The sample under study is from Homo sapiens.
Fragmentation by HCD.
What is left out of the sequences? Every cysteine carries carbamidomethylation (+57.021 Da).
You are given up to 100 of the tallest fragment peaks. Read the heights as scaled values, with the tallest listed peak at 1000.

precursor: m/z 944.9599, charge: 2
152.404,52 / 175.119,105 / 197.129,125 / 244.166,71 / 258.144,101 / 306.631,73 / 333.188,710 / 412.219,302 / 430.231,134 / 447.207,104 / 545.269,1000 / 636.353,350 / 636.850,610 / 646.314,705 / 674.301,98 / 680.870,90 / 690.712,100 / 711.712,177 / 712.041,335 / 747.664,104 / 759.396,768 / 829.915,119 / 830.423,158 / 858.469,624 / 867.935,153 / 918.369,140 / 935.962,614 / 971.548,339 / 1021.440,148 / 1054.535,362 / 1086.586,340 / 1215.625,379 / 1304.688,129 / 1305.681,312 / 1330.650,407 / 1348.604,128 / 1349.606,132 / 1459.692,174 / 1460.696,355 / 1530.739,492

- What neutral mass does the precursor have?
  In daltons, 1887.905, from (m/z − 1.00728) × 2.

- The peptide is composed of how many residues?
  Residue count: 17.

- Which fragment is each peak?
  175.119 = y1, 333.188 = y3, 545.269 = y5, 646.314 = y6, 759.396 = y7, 858.469 = y8, 971.548 = y9, 1086.586 = y10, 1215.625 = y11, 1330.650 = y12, 1459.692 = y13, 1530.739 = y14, 829.915 = y15^2+, 430.231 = b4, 674.301 = b6, 918.369 = b8, 412.219 = b4-H2O, 935.962 = parent-H2O^2+, 830.423 = y15^2+ isotope

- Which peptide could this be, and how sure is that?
  ETKAEDEDIVLTPDGTR, 0.99

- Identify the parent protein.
  Partitioning defective 3 homolog (PARD3, Q8TEW0), residues 568 to 584.

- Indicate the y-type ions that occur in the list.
  y1, y3, y5, y6, y7, y8, y9, y10, y11, y12, y13, y14 and y15.

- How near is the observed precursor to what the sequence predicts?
  Calculation gives m/z 944.9604, hence an error of -0.5 ppm.

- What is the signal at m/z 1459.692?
  It is y13 at m/z 1459.692: the last 13 residues (EDEDIVLTPDGTR), charge 1+.